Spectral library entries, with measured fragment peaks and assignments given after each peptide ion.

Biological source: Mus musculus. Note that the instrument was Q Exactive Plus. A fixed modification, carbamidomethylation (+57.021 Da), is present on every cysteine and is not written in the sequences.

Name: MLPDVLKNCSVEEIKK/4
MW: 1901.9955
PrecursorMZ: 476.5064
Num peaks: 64
133.085 8
136.075 23
147.112 28 y1
169.133 6
172.115 45
175.118 11
185.091 13
187.107 8
187.143 22
199.180 9
201.123 11
213.086 27
217.136 100 a2
227.174 6
229.117 6
242.185 10
245.131 16 b2
246.180 5
264.206 6
275.206 14 y2
312.154 17 int PDV
317.217 6
334.138 6
336.693 28
356.202 30
364.206 13
388.290 7 y3
415.473 12 y14++++
415.724 8 y14++++ iso1
425.238 7 int LPDV
432.244 6
441.290 10
469.286 20
474.278 13
517.335 7 y4
538.309 10
553.628 23 y14+++
556.324 8
557.320 7
575.328 19
579.312 12
585.313 5
608.330 7
617.824 8 y10++
622.361 6
628.365 5 y5-H2O
646.377 16 y5
654.374 7
656.332 33
672.381 39
674.369 11 y11++
684.376 9
723.902 8 y12++
727.295 7
727.411 23
742.374 9
743.375 13
745.444 6 y6
755.402 19
781.414 16 y13++
832.478 6 y7
854.409 8
992.506 5 y8
1106.545 10 y9
Estimated confidence: firm

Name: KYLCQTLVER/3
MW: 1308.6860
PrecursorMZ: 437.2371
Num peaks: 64
101.071 26 immonium Q
102.055 15 immonium E
110.071 21
115.086 8
120.081 75
129.102 88
130.086 21
133.043 14 immonium C(cam)
136.075 19 immonium Y
141.102 13
143.118 9
147.112 43
155.117 13
169.097 15
171.112 10
175.119 54 y1
183.112 21
183.148 14
185.164 9
187.143 7
191.117 46
199.179 9
200.139 100
201.123 12
211.143 18
219.112 9
228.134 16
229.117 9
246.180 21
270.144 13
274.120 7
293.189 32
299.170 9
303.203 20
304.159 25 y2
327.693 35
375.234 11
376.745 8
377.249 14 a3
385.208 20
401.165 10
403.229 80 y3
405.250 17 b3
418.227 15
420.210 44
486.292 31
496.227 8
516.313 52 y4
531.309 25
531.853 17
545.245 7
565.275 10 b4
568.321 7
574.360 9
582.303 14
585.371 71
617.360 25 y5
629.356 7
646.339 89
654.382 37
693.336 9 b5
742.414 7
759.438 54
769.409 19
Estimated confidence: firm

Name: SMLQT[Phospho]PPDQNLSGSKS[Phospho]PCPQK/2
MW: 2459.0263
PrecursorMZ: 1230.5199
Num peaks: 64
191.084 5 a2
210.025 5
212.102 11
219.079 14 b2
226.118 11 int PQ
242.149 8 int LQ
310.138 5 int PPD
325.186 15
332.163 10 b3
354.212 9 y3-H2O
372.223 56 y3
415.199 5
525.247 12
532.253 5 y4
543.258 36 b5-H3PO4
629.306 63 y5
640.310 7 b6-H3PO4
665.323 7 int PPDQNL
698.327 32 y6-H3PO4
796.304 10 y6
852.401 19
861.415 80 y16-H3PO4++
870.418 8
901.399 20 y16-H2O++
902.933 12
910.404 100 y16++
943.413 7
944.536 6
950.363 5 b8
951.921 18 y17-H3PO4++
958.455 5
970.474 6 y9-H3PO4
980.447 7 b9-H3PO4
1007.445 10
1024.502 16
1057.509 9 y10-H3PO4
1068.453 10 y9
1075.515 9
1093.525 8
1094.505 8
1123.537 5
1124.031 15
1132.540 34
1141.547 6
1155.484 13 y10
1172.529 9
1173.021 22
1181.531 58 precursor-H3PO4++
1190.546 5
1207.579 6 b11-H3PO4
1268.566 5 y11
1284.637 5 y12-H3PO4
1382.606 7 y12
1412.693 6 y13-H3PO4
1493.645 10 y13-NH3
1624.773 6 y15-H3PO4
1625.735 6
1635.776 5
1704.792 7
1721.824 25 y16-H3PO4
1733.753 6 b16-H3PO4
1801.790 6 y16-H2O
1819.800 21 y16
1902.840 5 y17-H3PO4
Estimated confidence: firm